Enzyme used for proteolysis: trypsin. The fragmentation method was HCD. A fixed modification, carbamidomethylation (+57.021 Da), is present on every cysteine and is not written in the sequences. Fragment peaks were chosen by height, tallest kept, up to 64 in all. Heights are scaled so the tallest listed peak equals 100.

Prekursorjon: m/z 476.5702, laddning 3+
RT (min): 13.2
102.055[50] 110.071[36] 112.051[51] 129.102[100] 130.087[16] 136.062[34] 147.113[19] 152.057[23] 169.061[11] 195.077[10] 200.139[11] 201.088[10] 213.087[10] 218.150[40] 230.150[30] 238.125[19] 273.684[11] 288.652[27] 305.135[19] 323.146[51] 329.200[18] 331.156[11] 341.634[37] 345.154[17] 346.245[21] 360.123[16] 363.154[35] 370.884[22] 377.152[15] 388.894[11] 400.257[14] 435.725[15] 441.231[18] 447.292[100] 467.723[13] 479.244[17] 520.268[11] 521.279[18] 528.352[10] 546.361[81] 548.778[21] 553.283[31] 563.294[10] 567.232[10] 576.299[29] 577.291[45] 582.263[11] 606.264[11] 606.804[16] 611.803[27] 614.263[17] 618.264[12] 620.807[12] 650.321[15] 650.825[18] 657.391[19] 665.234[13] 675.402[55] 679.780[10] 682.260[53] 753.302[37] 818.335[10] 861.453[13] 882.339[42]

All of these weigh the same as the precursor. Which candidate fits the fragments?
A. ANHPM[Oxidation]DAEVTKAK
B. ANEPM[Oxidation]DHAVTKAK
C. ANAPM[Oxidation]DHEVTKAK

ANHPM[Oxidation]DAEVTKAK (A).

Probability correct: 0.99
Labelled peaks:
102.06	Imm-E
110.07	Imm-H
129.10	y1-18
130.09	y1-17
147.11	y1
169.06	b2-17
200.14	y2-18
201.09	internal AE
218.15	y2
230.15	internal TK
273.68	y5^2
305.14	b3-18
323.15	b3
329.20	y6-18^2
341.63	b6^2
346.25	y3
360.12	internal PM[Oxidation]D
377.15	b7^2
400.26	internal VTKA
447.29	y4
521.28	y10-64^2
528.35	y5-18
546.36	y5
553.28	y10^2
567.23	b5
618.26	b6-64
657.39	y6-18
665.23	b6-17
675.40	y6
682.26	b6
753.30	b7
882.34	b8